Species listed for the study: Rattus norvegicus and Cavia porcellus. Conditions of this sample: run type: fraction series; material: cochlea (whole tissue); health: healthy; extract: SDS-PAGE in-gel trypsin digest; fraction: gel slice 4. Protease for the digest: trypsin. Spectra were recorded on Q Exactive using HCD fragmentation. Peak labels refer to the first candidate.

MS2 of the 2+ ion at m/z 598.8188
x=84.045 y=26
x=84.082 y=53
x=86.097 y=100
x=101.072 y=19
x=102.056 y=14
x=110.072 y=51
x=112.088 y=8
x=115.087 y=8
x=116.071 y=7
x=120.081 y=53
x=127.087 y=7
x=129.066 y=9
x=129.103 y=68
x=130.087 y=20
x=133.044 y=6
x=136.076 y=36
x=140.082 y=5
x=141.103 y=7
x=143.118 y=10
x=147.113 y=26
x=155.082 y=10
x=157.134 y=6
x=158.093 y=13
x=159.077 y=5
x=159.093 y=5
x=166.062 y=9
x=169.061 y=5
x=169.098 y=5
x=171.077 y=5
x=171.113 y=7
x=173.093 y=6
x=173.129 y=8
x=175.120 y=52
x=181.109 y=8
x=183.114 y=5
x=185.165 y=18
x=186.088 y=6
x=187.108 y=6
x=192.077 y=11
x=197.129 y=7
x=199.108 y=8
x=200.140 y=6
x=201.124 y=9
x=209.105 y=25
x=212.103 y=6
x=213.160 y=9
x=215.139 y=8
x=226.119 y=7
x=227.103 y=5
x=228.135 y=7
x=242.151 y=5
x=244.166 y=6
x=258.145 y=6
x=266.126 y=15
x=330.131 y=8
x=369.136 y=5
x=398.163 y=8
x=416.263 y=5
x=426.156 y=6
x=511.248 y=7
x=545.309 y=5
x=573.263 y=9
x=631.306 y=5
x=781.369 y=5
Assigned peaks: 175.120 y1, 416.263 y3, 545.309 y4, 266.126 b2, 426.156 b3, 781.369 b6, 158.093 y1-NH3, 398.163 a3, 84.045 immonium E-H2O, 86.097 immonium L/I, 101.072 immonium Q, 102.056 immonium E, 110.072 immonium H, 112.088 immonium R-NH3, 133.044 immonium C(cam)
Ranking:
1. AH[+57.0215]C[+57.0215]ILEIQR [0.30]
2. [+57.0215]-AHC[+57.0215]ILEIQR [0.20]
3. AHC[+57.0215]ILE[+57.0215]IQR [0.15]
4. something unlisted [0.35]
The site of the modification is ambiguous.